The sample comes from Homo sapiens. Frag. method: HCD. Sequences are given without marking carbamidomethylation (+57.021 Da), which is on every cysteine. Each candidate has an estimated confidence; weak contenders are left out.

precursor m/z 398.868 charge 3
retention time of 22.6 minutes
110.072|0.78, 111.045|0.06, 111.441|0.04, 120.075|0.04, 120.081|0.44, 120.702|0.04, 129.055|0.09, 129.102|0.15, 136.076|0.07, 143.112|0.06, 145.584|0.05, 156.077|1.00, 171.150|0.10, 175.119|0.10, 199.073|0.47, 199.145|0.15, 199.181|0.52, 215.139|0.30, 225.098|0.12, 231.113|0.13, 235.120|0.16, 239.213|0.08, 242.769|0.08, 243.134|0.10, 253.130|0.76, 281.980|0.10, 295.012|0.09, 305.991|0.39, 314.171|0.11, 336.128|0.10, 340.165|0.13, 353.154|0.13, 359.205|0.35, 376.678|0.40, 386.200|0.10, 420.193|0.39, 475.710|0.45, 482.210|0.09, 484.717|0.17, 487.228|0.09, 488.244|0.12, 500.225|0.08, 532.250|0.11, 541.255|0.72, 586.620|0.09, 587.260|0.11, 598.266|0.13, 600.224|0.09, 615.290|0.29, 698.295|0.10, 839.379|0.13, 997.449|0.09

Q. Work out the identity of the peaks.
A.
156.077	y1
253.130	y2
340.165	y3
487.228	y4
615.290	y5
376.678	y6²⁺
839.379	y7
420.193	y7²⁺
484.717	y8²⁺
541.255	y9²⁺
235.120	y2-H2O
598.266	y5-NH3
475.710	y8-H2O²⁺
532.250	y9-H2O²⁺
199.181	a2
215.139	internal-LE-CO
225.098	internal-SH
243.134	internal-LE
353.154	internal-SHQ
500.225	internal-SHQF
110.072	imm H
120.081	imm F

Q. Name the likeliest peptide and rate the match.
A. ILESHQFSPH
Confidence: near certain

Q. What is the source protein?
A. Homeobox protein SIX1 (SIX1, Q15475), residues 69 to 78; the same sequence is also encoded elsewhere (other genes: 1).

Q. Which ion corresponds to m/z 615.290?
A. m/z 615.290 is assigned as y5, that is, the last 5 residues (QFSPH), charge 1+.

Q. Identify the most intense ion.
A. m/z 156.077 corresponds to y1, i.e. the last residue (H), charge 1+.

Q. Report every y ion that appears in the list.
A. y1, y2, y3, y4, y5, y6, y7, y8 and y9.